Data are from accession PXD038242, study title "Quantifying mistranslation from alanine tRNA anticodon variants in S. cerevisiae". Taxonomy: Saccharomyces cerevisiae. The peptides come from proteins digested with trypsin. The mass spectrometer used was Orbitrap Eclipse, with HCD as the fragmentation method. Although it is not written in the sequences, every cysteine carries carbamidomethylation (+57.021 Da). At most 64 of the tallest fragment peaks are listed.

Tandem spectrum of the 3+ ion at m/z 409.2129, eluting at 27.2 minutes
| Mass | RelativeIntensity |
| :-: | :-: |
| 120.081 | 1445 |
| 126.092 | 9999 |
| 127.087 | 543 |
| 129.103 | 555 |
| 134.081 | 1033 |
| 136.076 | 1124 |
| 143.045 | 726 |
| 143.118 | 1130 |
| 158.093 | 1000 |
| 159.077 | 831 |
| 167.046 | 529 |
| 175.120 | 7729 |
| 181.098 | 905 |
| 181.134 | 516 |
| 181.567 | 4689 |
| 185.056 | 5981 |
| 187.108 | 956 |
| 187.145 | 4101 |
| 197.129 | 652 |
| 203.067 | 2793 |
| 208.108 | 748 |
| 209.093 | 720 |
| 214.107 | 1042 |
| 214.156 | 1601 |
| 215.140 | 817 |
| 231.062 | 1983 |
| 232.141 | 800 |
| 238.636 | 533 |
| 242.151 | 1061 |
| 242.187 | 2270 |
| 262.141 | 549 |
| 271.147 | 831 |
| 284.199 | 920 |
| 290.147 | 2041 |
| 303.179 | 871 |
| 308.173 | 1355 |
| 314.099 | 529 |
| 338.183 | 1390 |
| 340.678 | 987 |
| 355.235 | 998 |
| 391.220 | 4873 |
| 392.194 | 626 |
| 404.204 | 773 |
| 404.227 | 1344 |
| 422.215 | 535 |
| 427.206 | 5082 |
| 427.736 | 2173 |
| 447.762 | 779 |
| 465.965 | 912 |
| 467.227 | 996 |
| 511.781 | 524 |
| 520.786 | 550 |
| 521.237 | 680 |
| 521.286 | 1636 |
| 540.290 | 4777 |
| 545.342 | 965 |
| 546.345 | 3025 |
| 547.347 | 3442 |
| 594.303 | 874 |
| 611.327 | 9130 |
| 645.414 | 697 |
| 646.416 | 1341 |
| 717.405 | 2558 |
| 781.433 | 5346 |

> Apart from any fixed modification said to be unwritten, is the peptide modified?
Yes. Present: acetylation on K5.

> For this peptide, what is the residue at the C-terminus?
Arginine (R).

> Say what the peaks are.
immonium K(ac)-17 126.09
immonium K(ac) 143.12
y1-17 158.09
y1 175.12
a2 203.07
y3^2 214.11
b2 231.06
y2 290.15
b3-18 314.10
int LK[Acetyl]A 355.24
y6^2 391.22
y3 427.21
y7^2 447.76
y4 540.29
y5-17 594.30
y5 611.33
y6 781.43

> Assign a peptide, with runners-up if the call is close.
DDTLK[Acetyl]AIHDR 99%